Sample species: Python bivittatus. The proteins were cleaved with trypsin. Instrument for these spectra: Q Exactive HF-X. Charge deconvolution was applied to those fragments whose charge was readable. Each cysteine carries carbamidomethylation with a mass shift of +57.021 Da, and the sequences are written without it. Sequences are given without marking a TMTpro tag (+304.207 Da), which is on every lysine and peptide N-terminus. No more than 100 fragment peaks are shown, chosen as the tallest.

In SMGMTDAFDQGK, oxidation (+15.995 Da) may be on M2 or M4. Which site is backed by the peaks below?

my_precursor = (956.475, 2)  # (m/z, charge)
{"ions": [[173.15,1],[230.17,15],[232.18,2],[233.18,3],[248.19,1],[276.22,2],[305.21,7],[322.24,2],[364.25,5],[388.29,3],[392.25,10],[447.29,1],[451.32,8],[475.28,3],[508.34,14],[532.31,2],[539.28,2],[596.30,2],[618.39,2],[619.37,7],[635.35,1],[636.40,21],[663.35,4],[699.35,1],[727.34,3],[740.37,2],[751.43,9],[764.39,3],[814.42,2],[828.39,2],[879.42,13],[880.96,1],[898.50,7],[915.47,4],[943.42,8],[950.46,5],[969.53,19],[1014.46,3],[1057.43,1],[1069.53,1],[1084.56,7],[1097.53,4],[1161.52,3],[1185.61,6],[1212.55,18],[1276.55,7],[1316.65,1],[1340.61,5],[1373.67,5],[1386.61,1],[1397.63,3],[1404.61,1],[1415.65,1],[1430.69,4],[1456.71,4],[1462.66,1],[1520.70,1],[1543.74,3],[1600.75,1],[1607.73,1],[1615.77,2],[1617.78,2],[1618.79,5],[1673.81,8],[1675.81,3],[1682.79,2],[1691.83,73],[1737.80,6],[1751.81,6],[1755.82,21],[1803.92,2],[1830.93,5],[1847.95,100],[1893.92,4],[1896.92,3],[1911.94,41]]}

Result: site M2, SM[Oxidation]GMTDAFDQGK. Checked against b(2) at 539.28, b(3) at 596.30 and y(10) at 1373.67: M2 fits, no fit for M4.

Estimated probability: 0.99
Annotation:
1911.94: parent
636.40: y(3)
969.53: y(6)
1212.55: b(9)-64
508.34: y(2)
879.42: b(6)-64
392.25: b(1)
751.43: y(4)
943.42: b(6)
451.32: y(1)
1276.55: b(9)
898.50: y(5)
619.37: y(3)-17
305.21: intact tag
1084.56: y(7)
1185.61: y(8)
950.46: b(7)-64
364.25: a(1)
1373.67: y(10)
1340.61: b(10)-64
663.35: b(4)-64
1097.53: b(8)-64
1456.71: y(11)-64
1014.46: b(7)
727.34: b(4)
475.28: b(2)-64
1161.52: b(8)
1397.63: b(11)-64
764.39: b(5)-64
539.28: b(2)
532.31: b(3)-64
596.30: b(3)
618.39: y(3)-18
828.39: b(5)
1404.61: b(10)
1316.65: y(9)
699.35: a(4)
1386.61: b(10)-18
1520.70: y(11)